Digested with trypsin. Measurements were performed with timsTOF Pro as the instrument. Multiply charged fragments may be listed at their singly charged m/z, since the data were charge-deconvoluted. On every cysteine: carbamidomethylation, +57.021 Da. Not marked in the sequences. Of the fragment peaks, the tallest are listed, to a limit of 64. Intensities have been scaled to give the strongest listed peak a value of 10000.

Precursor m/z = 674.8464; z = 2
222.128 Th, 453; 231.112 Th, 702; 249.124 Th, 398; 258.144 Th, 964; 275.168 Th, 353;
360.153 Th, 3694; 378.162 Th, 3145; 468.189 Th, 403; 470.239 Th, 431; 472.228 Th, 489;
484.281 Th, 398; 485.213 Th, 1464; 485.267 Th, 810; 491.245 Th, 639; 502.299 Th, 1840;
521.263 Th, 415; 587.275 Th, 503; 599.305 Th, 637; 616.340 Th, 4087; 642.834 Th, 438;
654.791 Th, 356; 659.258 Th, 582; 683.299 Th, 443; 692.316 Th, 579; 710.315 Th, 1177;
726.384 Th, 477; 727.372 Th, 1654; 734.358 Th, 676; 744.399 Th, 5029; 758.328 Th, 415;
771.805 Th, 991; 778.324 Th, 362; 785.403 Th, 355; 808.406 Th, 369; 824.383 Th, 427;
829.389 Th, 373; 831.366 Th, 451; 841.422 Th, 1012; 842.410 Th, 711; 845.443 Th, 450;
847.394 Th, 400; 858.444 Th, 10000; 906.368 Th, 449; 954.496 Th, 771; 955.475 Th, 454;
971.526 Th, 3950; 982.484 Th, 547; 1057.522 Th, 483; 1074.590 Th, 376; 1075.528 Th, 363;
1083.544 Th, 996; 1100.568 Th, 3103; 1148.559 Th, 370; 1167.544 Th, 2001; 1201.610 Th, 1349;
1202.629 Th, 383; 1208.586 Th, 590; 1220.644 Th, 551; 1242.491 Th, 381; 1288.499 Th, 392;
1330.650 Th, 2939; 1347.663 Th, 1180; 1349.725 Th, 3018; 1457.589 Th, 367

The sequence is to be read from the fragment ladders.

The precursor is at m/z 674.8464, its charge is 2+, and its neutral mass is 1347.678 Da.

y series from the C-terminal end, starting value H2O + H+ (19.018):
y2 275.168: +256.150 = a mass that would fit K + Q
y4 502.299: +227.131 = a mass that would fit A + R, or L/I + N, or Q + V
y5 616.340: +114.041 = N
y6 744.399: +128.059 = Q
y7 858.444: +114.045 = N
y8 971.526: +113.082 = L/I
y9 1100.568: +129.042 = E
y10 1201.610: +101.042 = T
Gap between the last y ion and the whole peptide (MH+): 147.08 = F

We read the b series from the N-terminus, starting from a proton (1.007):
b2 249.124: +248.117 = a mass that would fit F + T
b3 378.162: +129.038 = E
b4 491.245: +113.083 = L/I
b ion 847.394: +356.149 = an unassigned stretch

Putting the steps together: FTELNQN[gap 227.131][gap 256.150]. This is not a full sequence. Any L could be I.

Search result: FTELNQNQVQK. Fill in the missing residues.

227.131: QV, 227.127 by calculation
256.150: QK, 256.154 by calculation
Its calculated mass is 1347.678 Da, and the precursor gives 1347.678.

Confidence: 0.99
Peak annotations: b2-H2O 231.11, b2 249.12, y2-NH3 258.14, y2 275.17, b3-H2O 360.15, b3 378.16, int. LNQN 470.24, int. NQNQ 485.21, y4-NH3 485.27, b4 491.25, y4 502.30, b5-H2O 587.28, y5-NH3 599.31, y5 616.34, y6-NH3 727.37, y6 744.40, b7-H2O 829.39, y7-NH3 841.42, b7 847.39, y7 858.44, y8-NH3 954.50, y8 971.53, y9-NH3 1083.54, y9 1100.57, y10 1201.61